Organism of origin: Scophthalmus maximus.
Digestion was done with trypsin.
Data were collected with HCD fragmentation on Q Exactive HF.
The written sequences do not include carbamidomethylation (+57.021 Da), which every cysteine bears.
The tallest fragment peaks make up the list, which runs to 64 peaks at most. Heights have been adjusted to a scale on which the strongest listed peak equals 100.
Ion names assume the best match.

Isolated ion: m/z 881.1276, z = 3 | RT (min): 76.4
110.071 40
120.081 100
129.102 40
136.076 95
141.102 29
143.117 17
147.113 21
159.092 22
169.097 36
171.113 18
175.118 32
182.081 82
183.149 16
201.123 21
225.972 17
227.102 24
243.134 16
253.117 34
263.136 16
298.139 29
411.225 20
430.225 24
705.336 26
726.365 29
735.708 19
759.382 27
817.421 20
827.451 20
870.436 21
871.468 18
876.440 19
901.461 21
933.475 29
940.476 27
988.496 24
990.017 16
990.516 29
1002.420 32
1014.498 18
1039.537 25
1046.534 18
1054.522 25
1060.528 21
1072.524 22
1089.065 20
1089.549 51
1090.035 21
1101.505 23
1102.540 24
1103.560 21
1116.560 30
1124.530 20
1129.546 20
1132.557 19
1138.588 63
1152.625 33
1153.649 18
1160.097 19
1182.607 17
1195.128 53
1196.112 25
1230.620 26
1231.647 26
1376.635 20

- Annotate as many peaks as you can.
  182.081 (y1); 253.117 (y2); 901.461 (y8); 988.496 (y9); 1376.635 (y13); 169.097 (b2); 298.139 (b3); 411.225 (b4); 1039.537 (b9); 1152.625 (b10); 1089.065 (b20++); 1138.588 (b21++); 1195.128 (b22++); 1230.620 (b23++); 141.102 (a2); 143.117 (internal IG-CO); 171.113 (internal IG); 227.102 (internal PE); 243.134 (internal EL); 110.071 (immonium H); 120.081 (immonium F); 136.076 (immonium Y)

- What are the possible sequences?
  APELLFRPDLIGDESSGIHEVLAY - 0.99

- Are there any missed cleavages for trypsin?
  Zero missed sites.

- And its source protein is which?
  creatine kinase (F2P81_009281, A0A6A4SYS4), residues 1052 to 1075; number of other genes with the same peptide: 1.